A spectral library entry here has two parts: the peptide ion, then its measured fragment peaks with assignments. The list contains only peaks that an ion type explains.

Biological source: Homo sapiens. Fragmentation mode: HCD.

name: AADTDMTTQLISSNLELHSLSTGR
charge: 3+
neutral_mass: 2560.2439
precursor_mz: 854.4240
mass_to_charge: [115.09,143.08,175.12,189.09,199.07,217.08,228.13,230.12,258.11,288.12,314.10,332.11,333.19,341.15,343.20,359.16,420.22,456.17,474.18,533.31,587.21,605.22,620.34,657.35,688.26,700.86,757.40,813.95,848.42,869.46,870.48,877.97,878.48,928.50,979.02,999.53,1030.46,1044.54,1048.46,1102.05,1152.58,1201.59,1210.09,1313.70,1400.72]
relInt: [29,35,9,8,17,35,9,11,44,12,17,24,10,9,8,35,33,27,34,17,15,27,48,18,18,58,100,49,18,9,39,22,33,46,67,24,10,38,12,36,22,8,23,11,27]
label: ["a2+","b2+","y1+","int(ST)","int(DT-H2O)","int(DT)","int(NL)","a3+","b3+","int(ADT)","int(DTD-H2O)","int(DTD)","y3+","b4-H2O+","int(TQL)","b4+","y4+","b5-H2O+","b5+","y5+","b6-H2O+","b6+","y6+","y12++","b7-H2O+","y13++","y7+","y15++","prec-H2O+++","y16-NH3++","y8+","y16++","y16++ iso1","y17++","y18++","y9+","b10-H2O+","y19++","b10+","y20++","y21++","y22-NH3++","y22++","y12+","y13+"]
Confidence: 99%

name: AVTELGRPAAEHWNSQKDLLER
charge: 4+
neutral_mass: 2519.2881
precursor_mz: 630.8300
mass_to_charge: [101.07,102.06,110.07,143.12,159.09,171.11,173.13,175.12,201.12,203.10,231.10,304.16,383.19,530.33,645.35,669.67,707.37,727.40,750.38,773.45,784.07,897.46,988.54,1102.58,1288.65]
relInt: [7,6,28,100,18,27,5,27,5,5,9,5,4,22,14,5,29,5,27,12,71,15,9,19,5]
label: ["imm Q","imm E","imm H","a2+","imm W","b2+","int(VT-CO)","y1+","int(VT)","int(TE-CO)","int(TE)","y2+","b4-H2O+","y4+","y5+","y17+++","y18+++","b7+","y19+++","y6+","y20+++","y15++","y8+","y9+","y10+"]
Confidence: 99%